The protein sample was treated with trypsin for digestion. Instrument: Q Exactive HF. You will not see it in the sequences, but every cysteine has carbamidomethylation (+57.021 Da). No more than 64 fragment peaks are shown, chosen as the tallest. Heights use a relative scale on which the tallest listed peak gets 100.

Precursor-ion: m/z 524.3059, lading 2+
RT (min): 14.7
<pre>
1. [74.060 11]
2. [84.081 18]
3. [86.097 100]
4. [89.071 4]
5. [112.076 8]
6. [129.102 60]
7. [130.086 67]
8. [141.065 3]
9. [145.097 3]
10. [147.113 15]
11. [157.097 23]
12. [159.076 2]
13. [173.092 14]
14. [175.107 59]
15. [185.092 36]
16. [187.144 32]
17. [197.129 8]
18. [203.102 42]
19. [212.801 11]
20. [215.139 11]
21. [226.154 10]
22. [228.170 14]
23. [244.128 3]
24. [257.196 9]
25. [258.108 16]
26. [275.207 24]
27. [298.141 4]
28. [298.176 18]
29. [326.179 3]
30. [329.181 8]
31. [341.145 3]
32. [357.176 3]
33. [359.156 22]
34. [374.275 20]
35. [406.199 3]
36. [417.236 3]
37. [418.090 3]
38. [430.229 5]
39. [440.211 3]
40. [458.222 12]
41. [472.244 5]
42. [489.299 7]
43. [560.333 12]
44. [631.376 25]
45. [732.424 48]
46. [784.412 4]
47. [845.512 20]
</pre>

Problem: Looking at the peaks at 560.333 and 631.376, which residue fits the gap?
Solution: For a gap of 71.043, the match is alanine (A), with residue mass 71.037.

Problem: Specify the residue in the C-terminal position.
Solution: That is lysine (K).

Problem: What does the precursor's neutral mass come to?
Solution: 1046.597 Da, found by subtracting 1.00728 from the m/z and multiplying the difference by 2.

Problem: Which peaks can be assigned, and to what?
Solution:
  147.113 y1
  275.207 y2
  374.275 y3
  489.299 y4
  560.333 y5
  631.376 y6
  732.424 y7
  845.512 y8
  203.102 b2
  417.236 b4
  129.102 y1-H2O
  130.086 y1-NH3
  257.196 y2-H2O
  185.092 b2-H2O
  298.176 b3-H2O
  74.060 a1
  175.107 a2
  145.097 internal-TA-CO
  173.092 internal-TA
  187.144 internal-TI-CO
  197.129 internal-TI-H2O
  215.139 internal-TI
  228.170 internal-VK
  244.128 internal-TAA
  258.108 internal-AAD
  357.176 internal-AADV
  359.156 internal-TAAD
  84.081 immonium K-NH3
  86.097 immonium L/I

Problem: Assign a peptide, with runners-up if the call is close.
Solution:
1. TTITAADVKK [99%]

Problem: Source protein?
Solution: Elongation factor Ts (tsf, A0A1I7NFY4, Hyphomicrobium facile), residues 2 to 11; the same sequence is also encoded elsewhere (other genes: 1).

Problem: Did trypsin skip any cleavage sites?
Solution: After K9; 1 in total.